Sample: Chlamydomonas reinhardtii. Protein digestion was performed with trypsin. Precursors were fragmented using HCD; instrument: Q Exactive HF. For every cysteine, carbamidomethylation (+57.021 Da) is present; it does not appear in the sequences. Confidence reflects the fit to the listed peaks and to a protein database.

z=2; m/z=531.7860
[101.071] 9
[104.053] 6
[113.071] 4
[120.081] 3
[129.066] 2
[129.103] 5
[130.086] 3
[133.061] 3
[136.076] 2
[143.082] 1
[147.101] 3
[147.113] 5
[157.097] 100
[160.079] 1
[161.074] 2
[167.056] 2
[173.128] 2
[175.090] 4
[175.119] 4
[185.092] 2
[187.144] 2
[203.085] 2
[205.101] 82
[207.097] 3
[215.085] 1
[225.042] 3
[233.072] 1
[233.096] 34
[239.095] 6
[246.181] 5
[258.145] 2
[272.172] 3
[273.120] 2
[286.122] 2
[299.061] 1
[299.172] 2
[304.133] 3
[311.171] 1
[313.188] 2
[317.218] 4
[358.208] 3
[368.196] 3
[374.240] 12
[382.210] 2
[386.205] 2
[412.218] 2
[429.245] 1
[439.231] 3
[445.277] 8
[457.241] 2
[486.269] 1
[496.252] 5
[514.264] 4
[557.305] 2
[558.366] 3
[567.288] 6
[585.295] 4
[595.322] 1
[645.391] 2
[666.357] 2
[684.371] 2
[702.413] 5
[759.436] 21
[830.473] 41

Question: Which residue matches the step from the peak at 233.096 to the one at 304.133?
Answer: Spacing 71.037 -> alanine (A), residue mass 71.037.

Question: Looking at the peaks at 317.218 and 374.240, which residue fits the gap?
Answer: Between the peaks lies a gap of 57.022, matching glycine (G), for which the residue mass is 57.021.

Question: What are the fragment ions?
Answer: 147.113 y1; 246.181 y2; 317.218 y3; 374.240 y4; 445.277 y5; 558.366 y6; 645.391 y7; 702.413 y8; 759.436 y9; 830.473 y10; 233.096 b2; 304.133 b3; 129.103 y1-H2O; 130.086 y1-NH3; 215.085 b2-H2O; 286.122 b3-H2O; 205.101 a2; 101.071 int AG-CO; 129.066 int AG; 175.090 int MA-CO; 203.085 int MA; 258.145 int GSL; 273.120 int AGGS; 299.172 int AGAV; 313.188 int LAGA; 104.053 imm. M

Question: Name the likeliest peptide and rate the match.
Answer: TMAGGSLAGAVK (0.99)

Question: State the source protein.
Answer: Uncharacterized protein (CHLRE_12g485000v5, A8JHR6), residues 320 to 331; the same sequence is also encoded elsewhere (other genes: 1).